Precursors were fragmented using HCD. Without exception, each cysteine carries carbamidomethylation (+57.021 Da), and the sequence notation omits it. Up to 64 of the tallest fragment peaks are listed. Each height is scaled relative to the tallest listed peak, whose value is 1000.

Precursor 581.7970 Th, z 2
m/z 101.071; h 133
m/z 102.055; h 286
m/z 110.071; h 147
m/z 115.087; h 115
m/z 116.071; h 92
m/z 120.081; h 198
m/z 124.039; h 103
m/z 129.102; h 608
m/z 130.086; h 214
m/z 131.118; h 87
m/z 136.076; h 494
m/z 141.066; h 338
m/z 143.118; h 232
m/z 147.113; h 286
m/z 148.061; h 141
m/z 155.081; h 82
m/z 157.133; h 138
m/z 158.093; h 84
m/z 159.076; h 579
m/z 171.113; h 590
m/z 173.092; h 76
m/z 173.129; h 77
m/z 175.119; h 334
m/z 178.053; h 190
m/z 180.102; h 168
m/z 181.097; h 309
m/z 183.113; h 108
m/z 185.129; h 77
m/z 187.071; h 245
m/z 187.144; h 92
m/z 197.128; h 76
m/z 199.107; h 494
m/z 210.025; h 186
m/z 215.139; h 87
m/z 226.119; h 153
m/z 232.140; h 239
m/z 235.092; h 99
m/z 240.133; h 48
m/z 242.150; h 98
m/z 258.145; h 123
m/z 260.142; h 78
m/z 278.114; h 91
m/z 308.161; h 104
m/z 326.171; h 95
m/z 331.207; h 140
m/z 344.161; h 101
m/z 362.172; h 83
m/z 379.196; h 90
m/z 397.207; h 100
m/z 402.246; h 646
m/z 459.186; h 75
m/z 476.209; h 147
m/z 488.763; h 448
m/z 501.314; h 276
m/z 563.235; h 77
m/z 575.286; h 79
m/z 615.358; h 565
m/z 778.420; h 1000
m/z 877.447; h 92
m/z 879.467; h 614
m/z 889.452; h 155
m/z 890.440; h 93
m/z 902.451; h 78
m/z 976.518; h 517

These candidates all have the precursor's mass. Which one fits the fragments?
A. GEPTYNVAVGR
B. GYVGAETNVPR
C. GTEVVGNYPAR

Answer: A, GEPTYNVAVGR. Per candidate, the matched b and y ions number 11 for A, 1 for B and 2 for C.

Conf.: 99%
What each peak is: imm E at 102.055 | imm Y at 136.076 | int. VA-CO at 143.118 | y1-NH3 at 158.093 | a2 at 159.076 | int. VA at 171.113 | y1 at 175.119 | int. PT-H2O at 181.097 | b2 at 187.071 | int. PT at 199.107 | y2 at 232.140 | int. YN at 278.114 | y3 at 331.207 | int. PTY-H2O at 344.161 | int. PTY at 362.172 | y4 at 402.246 | y9^2 at 488.763 | y5 at 501.314 | y6 at 615.358 | y7 at 778.420 | y8 at 879.467 | y9 at 976.518